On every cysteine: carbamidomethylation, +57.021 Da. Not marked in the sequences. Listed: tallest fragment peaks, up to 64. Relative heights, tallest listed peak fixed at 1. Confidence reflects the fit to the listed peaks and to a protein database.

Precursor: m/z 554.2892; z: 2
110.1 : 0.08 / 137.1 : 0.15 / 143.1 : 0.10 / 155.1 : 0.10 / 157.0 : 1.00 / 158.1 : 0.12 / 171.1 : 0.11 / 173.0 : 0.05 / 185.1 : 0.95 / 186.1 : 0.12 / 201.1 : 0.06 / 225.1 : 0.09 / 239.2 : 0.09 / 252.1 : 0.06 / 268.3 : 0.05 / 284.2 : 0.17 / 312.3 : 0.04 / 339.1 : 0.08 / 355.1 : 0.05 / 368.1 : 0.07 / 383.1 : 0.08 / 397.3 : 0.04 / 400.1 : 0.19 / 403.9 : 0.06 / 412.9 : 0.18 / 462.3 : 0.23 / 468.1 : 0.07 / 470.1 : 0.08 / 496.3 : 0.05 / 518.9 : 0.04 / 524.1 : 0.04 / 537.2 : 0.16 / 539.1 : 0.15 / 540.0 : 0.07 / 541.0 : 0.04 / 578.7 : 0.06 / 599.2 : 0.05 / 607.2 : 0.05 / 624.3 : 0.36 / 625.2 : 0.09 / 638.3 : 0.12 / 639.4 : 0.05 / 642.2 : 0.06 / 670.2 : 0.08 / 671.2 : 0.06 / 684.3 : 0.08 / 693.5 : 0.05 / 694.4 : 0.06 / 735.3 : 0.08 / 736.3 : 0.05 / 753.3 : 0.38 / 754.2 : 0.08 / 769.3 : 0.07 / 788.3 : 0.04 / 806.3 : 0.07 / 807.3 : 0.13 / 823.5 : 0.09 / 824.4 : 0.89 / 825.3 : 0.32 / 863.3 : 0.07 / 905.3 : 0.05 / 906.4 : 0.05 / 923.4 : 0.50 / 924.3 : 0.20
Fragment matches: y1 +K[Label:13C(6)15N(2)] at 155.1 | y3 +NM at 400.1 | y4 +H at 537.2 | y5 +S at 624.3 | y6 +E at 753.3 | y7 +A at 824.4 | y7^2 at 412.9 | y8 +V at 923.4 | y8^2 at 462.3 | b2 +AL at 185.1 | b3 +V at 284.2 | b4 +A at 355.1 | y1-H2O at 137.1 | y3-NH3 at 383.1 | y5-NH3 at 607.2 | y6-H2O at 735.3 | y7-H2O at 806.3 | y7-NH3 at 807.3 | y8-NH3 at 906.4 | a2 at 157.0 | Imm-H at 110.1 | y5 isotope at 625.2 | y6 isotope at 754.2 | y7 isotope at 825.3 | y8 isotope at 924.3
Putative IDs: {"ALVAESHNMK[Label:13C(6)15N(2)]": "99%"}
Mods: a heavy SILAC label on K10
Theoretical neutral mass: 1106.5634 Da
Error: +0.4 ppm
Matched intensity: 71%
From protein: RNA polymerase-associated protein RTF1 homolog (RTF1, Q92541)
Protein positions: 578-587
Species: Homo sapiens

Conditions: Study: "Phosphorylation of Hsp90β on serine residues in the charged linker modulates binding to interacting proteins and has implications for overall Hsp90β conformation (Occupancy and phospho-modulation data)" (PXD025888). Sample source (organism): Homo sapiens. The measurements were made on Orbitrap Fusion. Fragments were measured at unit resolution, so match them within 0.5 m/z.